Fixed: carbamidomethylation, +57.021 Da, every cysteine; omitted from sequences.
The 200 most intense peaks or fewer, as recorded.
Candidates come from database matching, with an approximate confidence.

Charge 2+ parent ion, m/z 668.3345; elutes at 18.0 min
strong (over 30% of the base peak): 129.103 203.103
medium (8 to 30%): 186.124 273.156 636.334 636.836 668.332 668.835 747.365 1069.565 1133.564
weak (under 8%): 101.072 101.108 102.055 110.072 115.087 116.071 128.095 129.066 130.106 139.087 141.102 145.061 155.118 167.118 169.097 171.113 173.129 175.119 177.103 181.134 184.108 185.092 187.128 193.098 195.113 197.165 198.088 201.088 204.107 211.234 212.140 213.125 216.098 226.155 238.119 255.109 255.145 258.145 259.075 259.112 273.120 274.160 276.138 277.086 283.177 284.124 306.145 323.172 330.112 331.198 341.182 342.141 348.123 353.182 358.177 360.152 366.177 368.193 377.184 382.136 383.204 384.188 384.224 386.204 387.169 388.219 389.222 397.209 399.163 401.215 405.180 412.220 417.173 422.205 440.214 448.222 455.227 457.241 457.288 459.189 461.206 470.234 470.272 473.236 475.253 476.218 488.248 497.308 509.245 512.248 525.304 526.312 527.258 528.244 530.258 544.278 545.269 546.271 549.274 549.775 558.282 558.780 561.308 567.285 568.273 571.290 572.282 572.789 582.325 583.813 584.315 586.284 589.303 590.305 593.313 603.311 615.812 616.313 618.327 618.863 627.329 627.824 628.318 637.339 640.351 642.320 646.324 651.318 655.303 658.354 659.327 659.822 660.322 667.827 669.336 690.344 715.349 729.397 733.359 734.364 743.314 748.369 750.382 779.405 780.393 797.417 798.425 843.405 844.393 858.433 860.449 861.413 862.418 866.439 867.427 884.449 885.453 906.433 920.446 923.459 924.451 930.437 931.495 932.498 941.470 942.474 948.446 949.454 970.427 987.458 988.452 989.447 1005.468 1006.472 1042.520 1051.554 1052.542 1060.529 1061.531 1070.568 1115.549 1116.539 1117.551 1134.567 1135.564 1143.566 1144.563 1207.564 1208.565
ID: KM[+15.9949]EALGSQSGKPS (near certain)
Mods: oxidation on M2
Chemical formula: C54H94N16O21S
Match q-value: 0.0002
Residues the ladder does not order: none
Annotation:
ion	m/z
Imm-Q	101.072
a1	101.108
Imm-E	102.055
int(GS)	145.061
int(LG)	171.113
y2-18	185.092
int(GK)	186.124
int(GK) isotope	187.128
int(SQ-18)	198.088
int(EA)	201.088
y2	203.103
y2 isotope	204.107
b2-64	212.140
int(SQ)	216.098
int(KP)	226.155
int(GSQ-18)	255.109
int(SGK-18)	255.145
int(LGS)	258.145
int(M[+15.9949]E-18)	259.075
b2-17	259.112
int(GSQ)	273.120
int(SGK)	273.156
int(SGK) isotope	274.160
b2	276.138
int(M[+15.9949]E)	277.086
int(GKP)	283.177
int(M[+15.9949]EA-18)	330.112
y3	331.198
b3-64	341.182
int(M[+15.9949]EA)	348.123
b7-18^2	358.177
int(GSQS)	360.152
a3	377.184
int(LGSQ)	386.204
b3-18	387.169
y4	388.219
y4 isotope	389.222
int(QSGK)	401.215
b3	405.180
b4-64	412.220
b8-18^2	422.205
a4	448.222
y5-18	457.241
b4-17	459.189
int(M[+15.9949]EAL)	461.206
y5	475.253
b4	476.218
b5-64	525.304
b5-64 isotope	526.312
b11-18^2	558.282
b11-18^2 isotope	558.780
a5	561.308
b11^2	567.285
b5-18	571.290
b6-64	582.325
y6-17	586.284
b5	589.303
b5 isotope	590.305
y6	603.311
b12^2	615.812
b12^2 isotope	616.313
a6	618.327
precursor-64^2	636.334
precursor-64^2 isotope	636.836
precursor-64^2 2nd isotope	637.339
b6	646.324
precursor-18^2	659.327
precursor-17^2	659.822
precursor-17^2 isotope	660.322
precursor^2	668.332
precursor^2 isotope	668.835
precursor^2 2nd isotope	669.336
y7	690.344
b7-18	715.349
b7	733.359
b7 isotope	734.364
y8	747.365
y8 isotope	748.369
b8-64	797.417
b8-64 isotope	798.425
b8-18	843.405
b8-17	844.393
y9	860.449
b8	861.413
b8 isotope	862.418
b9-64	884.449
b9-64 isotope	885.453
a9	920.446
b9-18	930.437
b10-64	941.470
b10-64 isotope	942.474
b9	948.446
b9 isotope	949.454
b10-18	987.458
b10-18 isotope	988.452
b10-18 2nd isotope	989.447
b10	1005.468
b10 isotope	1006.472
y11-18	1042.520
y11	1060.529
y11 isotope	1061.531
b11-64	1069.565
b11-64 isotope	1070.568
b11-18	1115.549
b11-17	1116.539
b11-17 isotope	1117.551
b11	1133.564
b11 isotope	1134.567
b11 2nd isotope	1135.564
y12-64	1143.566
y12-64 isotope	1144.563
y12	1207.564
y12 isotope	1208.565

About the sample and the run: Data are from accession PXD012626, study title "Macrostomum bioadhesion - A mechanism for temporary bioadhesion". The analysed material came from Macrostomum lignano. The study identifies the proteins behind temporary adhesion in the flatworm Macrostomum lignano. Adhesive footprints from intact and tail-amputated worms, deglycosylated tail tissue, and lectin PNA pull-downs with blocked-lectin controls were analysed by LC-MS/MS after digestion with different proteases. Sample details: strain: DV1; material: tail tissue; extract: deglycosylated. Proteins were digested with Lys-N. The fragmentation method was HCD, and the measurements were made on Q Exactive.